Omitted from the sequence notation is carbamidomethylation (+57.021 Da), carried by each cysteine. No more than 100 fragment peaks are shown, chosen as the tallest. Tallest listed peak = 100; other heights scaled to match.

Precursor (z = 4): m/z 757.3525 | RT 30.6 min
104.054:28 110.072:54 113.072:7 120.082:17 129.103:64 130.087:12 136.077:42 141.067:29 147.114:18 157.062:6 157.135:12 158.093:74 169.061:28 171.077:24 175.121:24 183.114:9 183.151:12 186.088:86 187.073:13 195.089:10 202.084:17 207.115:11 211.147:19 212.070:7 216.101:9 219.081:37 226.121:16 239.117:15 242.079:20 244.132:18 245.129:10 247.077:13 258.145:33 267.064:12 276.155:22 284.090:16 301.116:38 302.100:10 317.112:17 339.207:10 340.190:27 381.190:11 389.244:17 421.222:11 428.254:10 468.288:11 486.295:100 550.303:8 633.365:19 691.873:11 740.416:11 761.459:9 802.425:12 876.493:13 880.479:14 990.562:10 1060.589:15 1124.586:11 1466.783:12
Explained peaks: y1 = 147.11; y2 = 276.16; y3 = 389.24; y4 = 486.30; y5 = 633.37; y6 = 761.46; y7 = 876.49; y9 = 1060.59; y13 = 1466.78; y14^2 = 802.43; b2 = 186.09; b3 = 301.12; y1-H2O = 129.10; y1-NH3 = 130.09; y2-H2O = 258.15; y4-H2O = 468.29; b2-NH3 = 169.06; b3-NH3 = 284.09; a2 = 158.09; int(PL-CO) = 183.15; int(AD) = 187.07; int(SN) = 202.08; int(PL) = 211.15; int(MS) = 219.08; int(HT) = 239.12; int(DK) = 244.13; int(FP) = 245.13; int(DM) = 247.08; int(DDA) = 302.10; int(SND) = 317.11; int(PLE) = 340.19; int(HTAA) = 381.19; int(ALDK) = 428.25; immonium M = 104.05; immonium H = 110.07; immonium F = 120.08; immonium Y = 136.08
Top hit: NADMSNDM[Oxidation]QDDAVHTAAYALDKFPLEK (70%) / NADM[Oxidation]SNDMQDDAVHTAAYALDKFPLEK (20%)
Taxon: Clonorchis sinensis

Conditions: Organisms in this study: Rattus norvegicus and Clonorchis sinensis. Proteome characterisation of adult Clonorchis sinensis liver flukes, a carcinogenic parasite, to find excretory-secretory products, tegument proteins and outer surface proteins. Three fractions were each analysed once: 6-h culture supernatant, sequentially extracted tegument, and surface-biotinylated proteins purified by streptavidin. Sample conditions: time: adult stage. The proteins underwent trypsin digestion. Instrument for these spectra: LTQ Orbitrap Elite.